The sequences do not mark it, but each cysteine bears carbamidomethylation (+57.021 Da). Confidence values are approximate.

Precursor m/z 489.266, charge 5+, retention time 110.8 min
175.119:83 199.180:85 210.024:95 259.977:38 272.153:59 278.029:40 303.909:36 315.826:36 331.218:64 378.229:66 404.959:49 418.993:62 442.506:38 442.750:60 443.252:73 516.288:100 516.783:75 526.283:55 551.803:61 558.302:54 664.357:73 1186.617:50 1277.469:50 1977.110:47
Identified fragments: y1 (175.119), a2 (199.180), y4^2 (272.153), y2 (331.218), y6^2 (378.229), y7^2 (442.750), y8^2 (516.288), y9^2 (551.803), b9^2 (558.302), y11^2 (664.357)
Peptide: LLSKQFFHNPQAFEVIPDRR (good, 90%)
Intensity explained: 49% | Bond coverage: 8 of 19 | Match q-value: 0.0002 | Precursor neutral mass: 2441.294 Da

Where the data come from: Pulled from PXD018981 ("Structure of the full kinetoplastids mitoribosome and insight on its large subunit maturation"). The study's record names Leishmania tarentolae and Trypanosoma cruzi cruzi. Proteolysis: trypsin. The data come from Q Exactive.